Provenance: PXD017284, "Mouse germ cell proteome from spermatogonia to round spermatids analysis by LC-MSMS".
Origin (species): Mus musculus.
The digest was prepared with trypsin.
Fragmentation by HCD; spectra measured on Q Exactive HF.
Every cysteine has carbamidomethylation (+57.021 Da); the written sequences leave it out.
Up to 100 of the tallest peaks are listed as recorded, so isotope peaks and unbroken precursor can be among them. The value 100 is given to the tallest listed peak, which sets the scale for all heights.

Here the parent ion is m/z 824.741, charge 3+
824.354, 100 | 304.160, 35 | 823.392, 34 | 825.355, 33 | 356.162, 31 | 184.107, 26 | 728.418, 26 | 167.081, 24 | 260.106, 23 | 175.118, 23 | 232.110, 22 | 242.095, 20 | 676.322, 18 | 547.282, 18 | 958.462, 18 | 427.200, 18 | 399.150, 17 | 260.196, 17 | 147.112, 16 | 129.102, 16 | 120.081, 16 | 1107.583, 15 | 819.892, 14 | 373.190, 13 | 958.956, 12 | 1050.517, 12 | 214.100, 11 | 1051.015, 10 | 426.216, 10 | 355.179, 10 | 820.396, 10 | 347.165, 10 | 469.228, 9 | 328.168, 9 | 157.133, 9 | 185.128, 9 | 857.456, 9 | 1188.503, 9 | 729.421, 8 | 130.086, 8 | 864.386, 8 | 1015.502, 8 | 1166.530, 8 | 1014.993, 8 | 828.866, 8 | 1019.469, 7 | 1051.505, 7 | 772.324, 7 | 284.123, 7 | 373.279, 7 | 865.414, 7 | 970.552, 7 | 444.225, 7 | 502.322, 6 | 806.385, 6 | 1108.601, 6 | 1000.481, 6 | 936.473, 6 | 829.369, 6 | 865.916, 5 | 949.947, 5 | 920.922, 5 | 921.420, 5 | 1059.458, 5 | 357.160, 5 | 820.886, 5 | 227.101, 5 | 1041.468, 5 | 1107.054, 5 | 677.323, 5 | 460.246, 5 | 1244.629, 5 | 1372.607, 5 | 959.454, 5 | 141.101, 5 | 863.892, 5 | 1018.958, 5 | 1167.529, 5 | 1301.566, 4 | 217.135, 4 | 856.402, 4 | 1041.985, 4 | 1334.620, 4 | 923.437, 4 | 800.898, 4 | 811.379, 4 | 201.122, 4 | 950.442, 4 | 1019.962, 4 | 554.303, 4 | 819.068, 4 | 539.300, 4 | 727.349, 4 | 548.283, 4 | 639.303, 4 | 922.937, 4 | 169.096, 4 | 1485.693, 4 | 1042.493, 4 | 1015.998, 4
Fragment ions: 356.162 b3-NH3, 728.418 y6, 260.106 b2, 232.110 a2, 242.095 b2-H2O, 958.462 y16^2+, 427.200 b4-NH3, 260.196 y2, 147.112 y1, 129.102 y1-H2O, 1107.583 y9, 373.190 b3, 958.956 y16^2+ M+1, 1050.517 y18^2+, 1051.015 y18^2+ M+1, 426.216 b4-H2O, 355.179 b3-H2O, 469.228 LEPE internal, 157.133 IA-CO internal, 185.128 IA internal, 857.456 y7, 729.421 y6 M+1, 130.086 y1-NH3, 864.386 b15-NH3^2+, 1015.502 y17^2+ M+1, 1014.993 y17^2+, 373.279 y3, 865.414 y14^2+, 970.552 y8, 444.225 b4, 502.322 y4, 865.916 y14^2+ M+1, 949.947 y16-NH3^2+, 227.101 EP internal, 1041.468 b18-H2O^2+, 1107.054 y19^2+, 959.454 y16^2+ M+2, 863.892 b15-H2O^2+, 923.437 y15^2+ M+1, 800.898 y13^2+, 950.442 y16-NH3^2+ M+1, 554.303 y9^2+, 539.300 b5-H2O, 922.937 y15^2+, 1015.998 y17^2+ M+2
Likeliest peptide: QMIAIADENQNHHLEPEEILK
How sure: high
Alternative assignments: n/a
Formula: C106H170N30O36S
Calculated monoisotopic mass: 2471.2115 Da
Share of listed intensity explained: 43%
Bonds covered: 15 of 20
From protein: 45 kDa calcium-binding protein (Sdf4, Q61112)
Location: 320-340
Species: Mus musculus
Observed mass: 2471.201 Da
Order not fixed by the main ion series: Q1-M2, N9-H12, P16-E17